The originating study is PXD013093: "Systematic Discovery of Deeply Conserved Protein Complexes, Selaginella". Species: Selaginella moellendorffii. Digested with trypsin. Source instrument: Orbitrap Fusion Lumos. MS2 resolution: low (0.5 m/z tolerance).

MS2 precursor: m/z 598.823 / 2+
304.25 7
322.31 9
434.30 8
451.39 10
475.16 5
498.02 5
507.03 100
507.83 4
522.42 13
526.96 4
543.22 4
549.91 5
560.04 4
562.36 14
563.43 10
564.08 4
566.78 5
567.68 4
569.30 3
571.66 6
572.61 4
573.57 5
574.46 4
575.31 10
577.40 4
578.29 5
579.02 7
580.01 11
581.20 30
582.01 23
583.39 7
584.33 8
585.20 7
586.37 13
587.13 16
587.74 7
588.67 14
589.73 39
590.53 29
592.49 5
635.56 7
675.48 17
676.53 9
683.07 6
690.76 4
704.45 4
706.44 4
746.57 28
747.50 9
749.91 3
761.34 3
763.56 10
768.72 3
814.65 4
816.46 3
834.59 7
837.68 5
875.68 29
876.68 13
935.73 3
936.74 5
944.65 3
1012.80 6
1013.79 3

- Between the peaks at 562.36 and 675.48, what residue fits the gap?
  The peaks are 113.12 apart, matching leucine or isoleucine (L/I) with residue mass 113.08.

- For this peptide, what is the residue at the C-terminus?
  R (arginine).

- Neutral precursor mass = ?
  Multiplying (m/z − 1.00728) by 2 gives a neutral mass of 1195.631 Da.

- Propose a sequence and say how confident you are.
  AIHEALQATSR
ID confidence: very high

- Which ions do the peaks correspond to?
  {"304.25": "b3-H2O", "322.31": "b3", "451.39": "b4", "507.03": "y9^2", "522.42": "b5", "562.36": "y5", "589.73": "parent-H2O^2", "635.56": "b6", "675.48": "y6", "676.53": "y6+i", "746.57": "y7", "747.50": "y7+i", "763.56": "b7", "834.59": "b8", "875.68": "y8", "876.68": "y8+i", "935.73": "b9"}

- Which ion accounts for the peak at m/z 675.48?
  The m/z 675.48 peak is y6, meaning the last 6 residues (LQATSR), charge 1+.

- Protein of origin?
  Dolichyl-diphosphooligosaccharide--protein glycosyltransferase subunit 1 (SELMODRAFT_186434, D8T8K0), residues 531 to 541; number of other genes with the same peptide: 1.